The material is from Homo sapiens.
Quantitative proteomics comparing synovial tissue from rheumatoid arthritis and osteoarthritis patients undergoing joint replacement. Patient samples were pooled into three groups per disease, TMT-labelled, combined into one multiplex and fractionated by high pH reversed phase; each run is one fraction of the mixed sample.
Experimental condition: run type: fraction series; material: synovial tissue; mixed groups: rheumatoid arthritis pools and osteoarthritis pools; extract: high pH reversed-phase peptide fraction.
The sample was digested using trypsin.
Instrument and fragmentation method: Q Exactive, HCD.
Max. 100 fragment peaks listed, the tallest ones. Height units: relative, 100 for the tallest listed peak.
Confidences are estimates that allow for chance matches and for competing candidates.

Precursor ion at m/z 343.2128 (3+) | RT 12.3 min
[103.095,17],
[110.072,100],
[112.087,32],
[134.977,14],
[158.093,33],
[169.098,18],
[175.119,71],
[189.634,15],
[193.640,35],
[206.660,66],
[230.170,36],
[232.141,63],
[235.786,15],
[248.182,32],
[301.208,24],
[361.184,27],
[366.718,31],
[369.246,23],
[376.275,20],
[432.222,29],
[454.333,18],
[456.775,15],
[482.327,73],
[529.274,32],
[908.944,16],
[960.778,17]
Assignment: (+229.16)-RIPAEGR
P(correct): 0.99
Lower-ranked matches: none in contention
Mods: a TMT 6/10/11-plex tag on the N-terminus
Formula: C41[13C]4H79N14[15N]O12
Calculated mass: 1026.6137 Da
Matched intensity: 51%
Taxon: Homo sapiens
Observed mass: 1026.617 Da
Ion assignments: 482.327 b2-NH3+, 175.119 y1+, 232.141 y2+, 230.170 cleaved tag, 193.640 b1++, 158.093 y1-NH3+, 529.274 y5+, 112.087 imm. R-NH3, 432.222 y4+, 361.184 y3+, 169.098 int. PA